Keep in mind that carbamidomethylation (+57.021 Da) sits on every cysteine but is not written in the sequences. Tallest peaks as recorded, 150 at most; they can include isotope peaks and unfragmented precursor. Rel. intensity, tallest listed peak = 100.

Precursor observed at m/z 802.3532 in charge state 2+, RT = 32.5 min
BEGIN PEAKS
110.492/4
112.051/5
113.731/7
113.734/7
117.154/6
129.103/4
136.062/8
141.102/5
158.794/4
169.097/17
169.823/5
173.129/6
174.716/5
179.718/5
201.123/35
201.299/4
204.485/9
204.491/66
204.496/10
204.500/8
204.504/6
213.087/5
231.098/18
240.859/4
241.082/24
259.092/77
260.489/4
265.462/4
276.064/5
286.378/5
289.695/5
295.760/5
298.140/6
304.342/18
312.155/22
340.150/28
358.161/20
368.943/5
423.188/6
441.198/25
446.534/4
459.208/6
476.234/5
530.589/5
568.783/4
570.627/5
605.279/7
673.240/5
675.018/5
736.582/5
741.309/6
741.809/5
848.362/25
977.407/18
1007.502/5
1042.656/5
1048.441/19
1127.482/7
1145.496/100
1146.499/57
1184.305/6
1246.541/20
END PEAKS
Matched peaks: 476.234 = y4; 605.279 = y5; 848.362 = y8; 977.407 = y9; 1048.441 = y10; 1145.496 = y11; 1246.541 = y12; 259.092 = b2; 358.161 = b3; 459.208 = b4; 129.103 = y1-H2O; 1127.482 = y11-H2O; 241.082 = b2-H2O; 340.150 = b3-H2O; 441.198 = b4-H2O; 231.098 = a2; 141.102 = internal PA-CO; 169.097 = internal PA; 173.129 = internal VT-CO; 201.123 = internal VT; 298.140 = internal PAE; 1146.499 = y11 iso1
Peptide matches:
- EEVTPAEGGEEAEEK (very strong)
Formula: C65H102N16O31
Monoisotopic mass: 1602.6897 Da
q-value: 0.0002
Precursor neutral mass: 1602.692 Da
Order not shown by the fragments: G8-E10, A12-K15

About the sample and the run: Proteins were subjected to digestion with trypsin. Which instrument? Q Exactive.